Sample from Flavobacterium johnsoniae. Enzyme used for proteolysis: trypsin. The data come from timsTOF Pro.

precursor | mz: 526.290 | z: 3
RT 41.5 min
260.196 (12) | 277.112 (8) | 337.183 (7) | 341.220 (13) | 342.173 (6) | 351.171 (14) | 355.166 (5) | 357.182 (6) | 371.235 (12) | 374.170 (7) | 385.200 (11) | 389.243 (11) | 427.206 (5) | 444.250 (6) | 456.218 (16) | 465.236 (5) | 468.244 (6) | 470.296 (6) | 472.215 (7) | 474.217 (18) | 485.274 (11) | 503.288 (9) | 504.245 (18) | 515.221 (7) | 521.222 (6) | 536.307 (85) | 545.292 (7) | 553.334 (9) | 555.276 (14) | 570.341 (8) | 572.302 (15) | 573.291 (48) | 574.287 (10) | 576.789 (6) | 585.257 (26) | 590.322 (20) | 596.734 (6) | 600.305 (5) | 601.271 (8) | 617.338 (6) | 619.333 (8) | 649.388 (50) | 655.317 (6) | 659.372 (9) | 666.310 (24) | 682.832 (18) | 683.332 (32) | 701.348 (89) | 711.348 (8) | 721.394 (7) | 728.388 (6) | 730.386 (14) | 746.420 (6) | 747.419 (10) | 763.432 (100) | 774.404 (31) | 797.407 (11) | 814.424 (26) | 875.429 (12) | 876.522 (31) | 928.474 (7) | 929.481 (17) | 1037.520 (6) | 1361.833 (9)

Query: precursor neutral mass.
In daltons, 1575.848, from (m/z − 1.00728) × 3.

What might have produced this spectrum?
TDKEVQINIFEIK (near certain, 99%)

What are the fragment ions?
mz,ion
260.20,y2
341.22,int(VQI)
342.17,b6-H2O++
351.17,b6++
371.24,y3-H2O
389.24,y3
456.22,b4-H2O
474.22,b4
485.27,int(KEVQ)
503.29,int(IFEI)
504.25,int(NIFE)
536.31,y4
545.29,a5
555.28,b5-H2O
573.29,b5
649.39,y5
683.33,b6-H2O
701.35,b6
746.42,y6-NH3
763.43,y6
797.41,b7-NH3
814.42,b7
876.52,y7
928.47,b8

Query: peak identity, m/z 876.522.
m/z: 876.522 | Ion: y7 | Description: the last 7 residues (INIFEIK), charge 1+

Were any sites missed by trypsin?
missed=1; after K3.

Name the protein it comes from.
Small ribosomal subunit protein uS3 (rpsC, A5FMZ4), residues 94 to 106.